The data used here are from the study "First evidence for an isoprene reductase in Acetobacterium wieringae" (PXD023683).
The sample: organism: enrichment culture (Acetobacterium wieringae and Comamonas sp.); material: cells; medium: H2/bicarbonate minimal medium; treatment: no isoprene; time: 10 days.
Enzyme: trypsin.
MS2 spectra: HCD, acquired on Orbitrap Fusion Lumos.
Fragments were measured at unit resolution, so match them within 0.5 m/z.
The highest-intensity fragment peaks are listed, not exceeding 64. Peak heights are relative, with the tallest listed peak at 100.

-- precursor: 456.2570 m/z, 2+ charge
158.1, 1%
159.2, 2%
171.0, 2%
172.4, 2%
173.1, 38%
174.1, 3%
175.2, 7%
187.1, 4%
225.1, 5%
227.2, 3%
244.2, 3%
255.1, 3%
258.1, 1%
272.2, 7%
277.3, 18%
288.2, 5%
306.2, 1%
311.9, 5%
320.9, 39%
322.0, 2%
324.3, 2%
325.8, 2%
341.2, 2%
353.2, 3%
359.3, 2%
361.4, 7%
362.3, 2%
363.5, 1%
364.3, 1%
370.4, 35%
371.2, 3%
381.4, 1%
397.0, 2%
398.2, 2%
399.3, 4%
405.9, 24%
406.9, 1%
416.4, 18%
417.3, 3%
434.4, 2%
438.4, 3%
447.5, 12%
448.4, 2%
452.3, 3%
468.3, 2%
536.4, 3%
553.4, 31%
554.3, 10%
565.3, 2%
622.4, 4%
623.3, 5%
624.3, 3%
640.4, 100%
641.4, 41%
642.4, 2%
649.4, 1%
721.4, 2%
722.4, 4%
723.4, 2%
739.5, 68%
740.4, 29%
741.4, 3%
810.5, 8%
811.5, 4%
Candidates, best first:
1. TAVSHQLR	low
2. TAVSHQIR	low
The I/L forms fit the peaks equally well.
Neutral mass: 910.499 Da
What each peak is under the best match: 640.4 -> y5+, 739.5 -> y6+, 641.4 -> y5+ 13C, 320.9 -> y5++, 173.1 -> b2+, 370.4 -> y6++, 553.4 -> y4+, 740.4 -> y6+ 13C, 405.9 -> y7++, 277.3 -> y4++, 416.4 -> y3+, 447.5 -> parent-H2O++, 554.3 -> y4+ 13C, 810.5 -> y7+, 272.2 -> b3+, 175.2 -> y1+, 288.2 -> y2+, 623.3 -> y5-NH3+, 622.4 -> y5-H2O+, 811.5 -> y7+ 13C, 722.4 -> y6-NH3+, 399.3 -> y3-NH3+, 624.3 -> b6+, 417.3 -> y3+ 13C, 244.2 -> a3+, 359.3 -> b4+, 723.4 -> y6-NH3+ 13C